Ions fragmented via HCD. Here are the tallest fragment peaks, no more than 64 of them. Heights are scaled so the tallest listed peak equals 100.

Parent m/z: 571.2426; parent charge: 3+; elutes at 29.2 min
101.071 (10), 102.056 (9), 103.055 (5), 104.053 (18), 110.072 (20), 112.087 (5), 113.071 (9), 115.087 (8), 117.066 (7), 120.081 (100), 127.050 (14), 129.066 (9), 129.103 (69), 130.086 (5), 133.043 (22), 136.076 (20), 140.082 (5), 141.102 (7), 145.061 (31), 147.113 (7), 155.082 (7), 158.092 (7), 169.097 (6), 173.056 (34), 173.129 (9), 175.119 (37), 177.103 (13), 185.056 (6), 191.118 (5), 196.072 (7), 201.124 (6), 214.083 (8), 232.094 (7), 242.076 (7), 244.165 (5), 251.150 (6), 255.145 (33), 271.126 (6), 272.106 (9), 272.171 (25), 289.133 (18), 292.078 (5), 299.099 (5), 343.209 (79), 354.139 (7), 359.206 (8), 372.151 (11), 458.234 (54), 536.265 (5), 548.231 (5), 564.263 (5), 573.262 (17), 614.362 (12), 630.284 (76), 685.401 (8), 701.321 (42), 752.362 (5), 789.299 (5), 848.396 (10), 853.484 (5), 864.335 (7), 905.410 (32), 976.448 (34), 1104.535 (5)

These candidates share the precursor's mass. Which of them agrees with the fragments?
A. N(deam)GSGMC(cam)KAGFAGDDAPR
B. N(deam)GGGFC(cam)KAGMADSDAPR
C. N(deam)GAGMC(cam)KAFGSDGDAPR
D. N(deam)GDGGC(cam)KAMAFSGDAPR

Choose A, N(deam)GSGMC(cam)KAGFAGDDAPR.

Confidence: 0.99
Fragment assignments:
- y1, 175.119
- y2, 272.171
- y3, 343.209
- y4, 458.234
- y5, 573.262
- y6, 630.284
- y7, 701.321
- y8, 848.396
- y9, 905.410
- y10, 976.448
- y11, 1104.535
- b2, 173.056
- b9, 864.335
- y1-17, 158.092
- y2-17, 255.145
- b3-18, 242.076
- b4-18, 299.099
- b8-18, 789.299
- a2, 145.061
- a3, 232.094
- int. AG-28, 101.071
- int. AG, 129.066
- int. AP-28, 141.102
- int. AP, 169.097
- int. C(cam)K, 289.133
- int. MC(cam), 292.078
- imm M, 104.053
- imm R-17, 112.087
- imm F, 120.081
- imm C(cam), 133.043